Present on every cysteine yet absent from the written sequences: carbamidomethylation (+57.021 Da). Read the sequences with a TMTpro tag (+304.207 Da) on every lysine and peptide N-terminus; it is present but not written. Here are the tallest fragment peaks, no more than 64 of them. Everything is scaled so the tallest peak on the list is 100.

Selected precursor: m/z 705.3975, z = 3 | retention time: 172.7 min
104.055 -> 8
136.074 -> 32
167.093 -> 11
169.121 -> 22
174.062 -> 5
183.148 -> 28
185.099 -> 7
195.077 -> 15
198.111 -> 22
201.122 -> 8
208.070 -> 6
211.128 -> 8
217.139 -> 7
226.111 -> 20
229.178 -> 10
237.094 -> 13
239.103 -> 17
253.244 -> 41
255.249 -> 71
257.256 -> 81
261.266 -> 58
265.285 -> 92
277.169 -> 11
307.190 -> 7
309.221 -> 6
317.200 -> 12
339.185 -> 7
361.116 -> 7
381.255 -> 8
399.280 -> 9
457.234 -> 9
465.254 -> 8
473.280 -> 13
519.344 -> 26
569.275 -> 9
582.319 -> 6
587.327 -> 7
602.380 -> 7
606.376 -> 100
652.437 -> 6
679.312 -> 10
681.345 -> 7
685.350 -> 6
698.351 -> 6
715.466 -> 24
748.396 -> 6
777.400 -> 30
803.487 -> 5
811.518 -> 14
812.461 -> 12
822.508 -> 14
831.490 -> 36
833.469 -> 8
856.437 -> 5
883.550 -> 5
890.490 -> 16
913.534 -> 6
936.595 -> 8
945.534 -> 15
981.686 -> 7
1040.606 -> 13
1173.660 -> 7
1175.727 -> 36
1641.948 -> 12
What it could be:
* TISPQNIDILQNPLMI (good)
Monoisotopic mass: 2113.1778 Da; Share of listed intensity explained: 20%; Cleavages seen: 7 of 15; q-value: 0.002; Protein's organism: Cricetulus griseus; Precursor neutral mass: 2113.171 Da
Ion assignments:
104.055 -> 8 M immonium
136.074 -> 32 none
167.093 -> 11 none
169.121 -> 22 none
174.062 -> 5 none
183.148 -> 28 none
185.099 -> 7 none
195.077 -> 15 none
198.111 -> 22 none
201.122 -> 8 none
208.070 -> 6 none
211.128 -> 8 none
217.139 -> 7 none
226.111 -> 20 none
229.178 -> 10 none
237.094 -> 13 none
239.103 -> 17 none
253.244 -> 41 none
255.249 -> 71 none
257.256 -> 81 none
261.266 -> 58 none
265.285 -> 92 none
277.169 -> 11 none
307.190 -> 7 none
309.221 -> 6 none
317.200 -> 12 none
339.185 -> 7 none
361.116 -> 7 none
381.255 -> 8 none
399.280 -> 9 none
457.234 -> 9 none
465.254 -> 8 none
473.280 -> 13 y(4)+
519.344 -> 26 b(2)+
569.275 -> 9 none
582.319 -> 6 none
587.327 -> 7 y(5)+
602.380 -> 7 none
606.376 -> 100 b(3)+
652.437 -> 6 none
679.312 -> 10 none
681.345 -> 7 none
685.350 -> 6 none
698.351 -> 6 y(6)-NH3+
715.466 -> 24 none
748.396 -> 6 none
777.400 -> 30 none
803.487 -> 5 none
811.518 -> 14 none
812.461 -> 12 none
822.508 -> 14 none
831.490 -> 36 b(5)+
833.469 -> 8 none
856.437 -> 5 none
883.550 -> 5 none
890.490 -> 16 none
913.534 -> 6 none
936.595 -> 8 none
945.534 -> 15 b(6)+
981.686 -> 7 none
1040.606 -> 13 b(7)-H2O+
1173.660 -> 7 b(8)+
1175.727 -> 36 none
1641.948 -> 12 none

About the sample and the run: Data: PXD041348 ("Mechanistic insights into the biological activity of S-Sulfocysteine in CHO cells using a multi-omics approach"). Material from Cricetulus griseus was analysed. Recorded for this sample: run type: fraction series; strain: CHO-K1 GS; material: cells; extract: tryptic peptides, high pH reversed-phase fraction; fraction: fraction 3. Proteins were subjected to digestion with trypsin. The instrument in this experiment was timsTOF Pro.